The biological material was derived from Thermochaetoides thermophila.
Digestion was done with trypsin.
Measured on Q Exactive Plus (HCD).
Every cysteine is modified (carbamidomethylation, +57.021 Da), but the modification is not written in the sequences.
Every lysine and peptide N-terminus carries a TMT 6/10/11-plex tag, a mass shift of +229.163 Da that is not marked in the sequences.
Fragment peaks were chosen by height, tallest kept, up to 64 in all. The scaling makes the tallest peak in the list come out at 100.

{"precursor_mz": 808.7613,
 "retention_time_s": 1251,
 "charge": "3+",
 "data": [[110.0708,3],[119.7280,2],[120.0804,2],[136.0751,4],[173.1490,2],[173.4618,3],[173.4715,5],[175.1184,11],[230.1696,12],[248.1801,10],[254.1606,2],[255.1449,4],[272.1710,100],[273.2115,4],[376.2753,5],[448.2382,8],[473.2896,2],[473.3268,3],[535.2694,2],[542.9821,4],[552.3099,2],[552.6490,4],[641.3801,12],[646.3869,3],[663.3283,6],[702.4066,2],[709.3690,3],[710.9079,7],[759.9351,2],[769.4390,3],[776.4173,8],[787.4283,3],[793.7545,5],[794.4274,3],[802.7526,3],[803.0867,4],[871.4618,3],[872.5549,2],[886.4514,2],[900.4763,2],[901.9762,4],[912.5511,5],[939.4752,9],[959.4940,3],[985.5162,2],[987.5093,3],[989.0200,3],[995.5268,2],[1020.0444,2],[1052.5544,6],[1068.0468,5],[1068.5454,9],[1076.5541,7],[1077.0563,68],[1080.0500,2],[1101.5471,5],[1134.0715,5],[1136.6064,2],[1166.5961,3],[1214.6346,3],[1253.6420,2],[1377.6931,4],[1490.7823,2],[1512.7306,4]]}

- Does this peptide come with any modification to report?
  Yes, it carries dioxidation on W1.

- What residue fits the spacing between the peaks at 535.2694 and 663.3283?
  gap=128.0589; residue=glutamine (Q); residue mass=128.0586

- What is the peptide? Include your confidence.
  W(+31.99)SQLYLNSMQPAKDPR, probability 0.90

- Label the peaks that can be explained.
  272.1710	y2
1077.0563	b14++
641.3801	int PAKD
230.1696	cleaved tag
175.1184	y1
939.4752	b5
1068.5454	b14-NH3++
776.4173	b4
448.2382	b1
1052.5544	b6
663.3283	b3
912.5511	y6
1068.0468	b14-H2O++
803.0867	prec-NH3+++
1512.7306	b10
255.1449	y2-NH3
136.0751	immonium Y
1166.5961	b7
802.7526	prec-H2O+++
989.0200	y15++
1253.6420	b8
473.2896	int KD
535.2694	b2
254.1606	y2-H2O